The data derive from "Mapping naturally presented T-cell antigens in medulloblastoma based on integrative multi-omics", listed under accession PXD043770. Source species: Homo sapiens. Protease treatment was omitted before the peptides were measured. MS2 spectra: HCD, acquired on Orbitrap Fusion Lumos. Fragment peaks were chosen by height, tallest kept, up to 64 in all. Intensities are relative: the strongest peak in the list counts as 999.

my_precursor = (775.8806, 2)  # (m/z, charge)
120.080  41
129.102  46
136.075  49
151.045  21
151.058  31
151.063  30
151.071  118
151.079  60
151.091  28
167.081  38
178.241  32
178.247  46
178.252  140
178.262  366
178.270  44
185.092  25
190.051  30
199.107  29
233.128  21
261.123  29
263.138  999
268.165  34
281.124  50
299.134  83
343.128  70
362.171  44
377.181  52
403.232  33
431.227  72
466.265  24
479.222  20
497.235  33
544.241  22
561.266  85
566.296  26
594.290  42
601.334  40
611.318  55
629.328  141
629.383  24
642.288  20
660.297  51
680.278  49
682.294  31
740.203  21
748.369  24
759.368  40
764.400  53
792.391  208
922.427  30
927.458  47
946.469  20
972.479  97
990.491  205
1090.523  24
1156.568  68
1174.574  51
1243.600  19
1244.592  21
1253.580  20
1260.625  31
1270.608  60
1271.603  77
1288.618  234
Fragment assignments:
120.080,immonium F
136.075,immonium Y
167.081,int(PS-H2O)
185.092,int(PS)
199.107,int(PT)
233.128,a2
261.123,b2
263.138,y2
268.165,int(PGL)
281.124,int(PSN-H2O)
299.134,int(PSN)
362.171,b3
377.181,y3
431.227,int(PGLY)
466.265,int(PTPGL)
497.235,int(PTPSN)
544.241,y5-NH3
561.266,y5
594.290,int(PTPSNP)
601.334,a6
611.318,b6-H2O
629.328,b6
759.368,y7
764.400,a7
792.391,b7
922.427,y8
972.479,b9-H2O
990.491,b9
1156.568,b11-H2O
1174.574,b11
1260.625,a12
1270.608,b12-H2O
1271.603,b12-NH3
1288.618,b12
Likeliest peptide: YPTPGLYPTPSNPF
P(correct): 0.99
Chemical formula: C75H103N15O21
Error: +0.9 ppm
Cleavages seen: 7 of 13
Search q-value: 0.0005
Residues the ladder does not order: Y1-P2, P4-L6, P8-T9, P10-S11, P13-F14